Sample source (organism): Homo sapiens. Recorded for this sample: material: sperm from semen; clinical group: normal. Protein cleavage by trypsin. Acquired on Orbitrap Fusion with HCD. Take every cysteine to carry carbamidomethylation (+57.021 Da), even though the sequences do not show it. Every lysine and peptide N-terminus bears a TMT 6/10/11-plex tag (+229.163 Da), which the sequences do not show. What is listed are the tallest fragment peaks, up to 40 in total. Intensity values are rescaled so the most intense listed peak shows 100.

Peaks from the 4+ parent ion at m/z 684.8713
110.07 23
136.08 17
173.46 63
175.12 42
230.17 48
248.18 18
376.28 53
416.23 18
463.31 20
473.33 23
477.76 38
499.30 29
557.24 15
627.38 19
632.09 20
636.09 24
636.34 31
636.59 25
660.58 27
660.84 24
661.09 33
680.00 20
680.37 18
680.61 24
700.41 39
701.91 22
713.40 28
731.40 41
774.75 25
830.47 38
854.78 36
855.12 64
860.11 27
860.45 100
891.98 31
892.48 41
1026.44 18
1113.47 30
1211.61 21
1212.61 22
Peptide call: ADKSTLSTYLEDCKFDR
Certainty: 90%
Other contenders: none found
PTMs: only the fixed ones
Molecular formula: C111[13C]12H197N26[15N]3O38S
Bond coverage: 4 of 16
Protein: COMM domain-containing protein 3 (COMMD3, Q9UBI1)
Protein positions: 78-94
Neutral mass: 2735.456 Da
Order not fixed by the main ion series: A1-D2, K3-Y9, L10-D12, C13-D16
Annotation: {"b16^3+i": 855.12, "whole tag": 230.17, "y1": 175.12, "b12^2+i": 892.48, "y5^2": 477.76, "b16^3": 854.78, "b12^2": 891.98, "b9^2": 713.40, "precursor-NH3^4": 680.61, "b2": 416.23, "precursor-H2O^4": 680.37, "Y immonium": 136.08}